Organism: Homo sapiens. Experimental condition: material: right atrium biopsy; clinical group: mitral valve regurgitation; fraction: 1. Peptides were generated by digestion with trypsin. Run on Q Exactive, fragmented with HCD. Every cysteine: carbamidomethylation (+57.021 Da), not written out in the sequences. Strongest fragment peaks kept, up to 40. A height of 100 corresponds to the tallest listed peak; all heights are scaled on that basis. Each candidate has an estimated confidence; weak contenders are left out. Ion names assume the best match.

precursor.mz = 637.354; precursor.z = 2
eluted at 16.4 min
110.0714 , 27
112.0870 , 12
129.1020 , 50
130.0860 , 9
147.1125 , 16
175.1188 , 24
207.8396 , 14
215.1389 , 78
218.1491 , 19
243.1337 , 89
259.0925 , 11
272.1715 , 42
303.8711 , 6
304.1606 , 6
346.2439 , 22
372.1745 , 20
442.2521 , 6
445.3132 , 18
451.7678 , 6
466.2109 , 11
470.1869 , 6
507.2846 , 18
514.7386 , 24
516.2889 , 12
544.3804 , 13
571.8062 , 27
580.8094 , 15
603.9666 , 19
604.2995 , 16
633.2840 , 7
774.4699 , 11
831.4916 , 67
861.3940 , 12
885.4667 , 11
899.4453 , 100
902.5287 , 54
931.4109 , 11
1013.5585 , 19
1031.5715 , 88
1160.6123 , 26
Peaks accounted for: 147.1125 (y(1)), 218.1491 (y(2)), 346.2439 (y(3)), 445.3132 (y(4)), 544.3804 (y(5)), 774.4699 (y(7)), 831.4916 (y(8)), 902.5287 (y(9)), 451.7678 (y(9)²⁺), 1031.5715 (y(10)), 516.2889 (y(10)²⁺), 1160.6123 (y(11)), 580.8094 (y(11)²⁺), 243.1337 (b(2)), 372.1745 (b(3)), 129.1020 (y(1)-H2O), 130.0860 (y(1)-NH3), 1013.5585 (y(10)-H2O), 507.2846 (y(10)-H2O²⁺), 571.8062 (y(11)-H2O²⁺), 215.1389 (a(2)), 259.0925 (internal-Q[+0.9840]E)
Proposed peptide: IQ[+0.9840]EAGTEVVKAK
Match probability: 0.99
Mods: deamidation on Q2
Formula: C55H96N14O20
Intensity explained: 66%
Cleavages seen: 10 of 11
Species: Homo sapiens
Neutral mass: 1272.693 Da
Order taken from the database: T6-E7